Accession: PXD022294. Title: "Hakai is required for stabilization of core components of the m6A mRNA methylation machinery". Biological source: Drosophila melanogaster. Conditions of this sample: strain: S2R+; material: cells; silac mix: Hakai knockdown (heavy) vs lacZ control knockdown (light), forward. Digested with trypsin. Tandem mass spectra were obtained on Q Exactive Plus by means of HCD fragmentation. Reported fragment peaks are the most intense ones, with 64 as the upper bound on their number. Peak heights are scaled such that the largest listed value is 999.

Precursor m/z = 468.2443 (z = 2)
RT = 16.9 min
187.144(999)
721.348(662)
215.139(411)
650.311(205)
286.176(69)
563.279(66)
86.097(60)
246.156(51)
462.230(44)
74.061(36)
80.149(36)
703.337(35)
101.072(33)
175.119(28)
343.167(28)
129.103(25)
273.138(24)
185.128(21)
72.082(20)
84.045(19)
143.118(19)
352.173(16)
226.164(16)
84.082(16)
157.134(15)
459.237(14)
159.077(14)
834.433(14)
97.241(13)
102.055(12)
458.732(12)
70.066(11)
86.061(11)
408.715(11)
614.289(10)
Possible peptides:
  TLASTSEAR, 0.99
Calculated mass: 934.4720 Da; Explained intensity: 92%; Bonds covered: 7 of 8; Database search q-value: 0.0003; Source protein: GTPase-GDP dissociation stimulator vimar (vimar, A1Z6S7); Residues: 281-289; Organism: Drosophila melanogaster; Residues the ladder does not order: S6-E7
Interpreted peaks: 74.061 = a1, 84.045 = imm. E-18, 86.097 = imm. L/I, 102.055 = imm. E, 157.134 = internal-LA-28, 159.077 = internal-AS, 175.119 = y1, 185.128 = internal-LA, 187.144 = a2, 215.139 = b2, 246.156 = y2, 273.138 = y5-18^2, 286.176 = b3, 352.173 = y7-18^2, 408.715 = y8-18^2, 459.237 = prec-18^2, 462.230 = y4, 563.279 = y5, 650.311 = y6, 703.337 = y7-18, 721.348 = y7, 834.433 = y8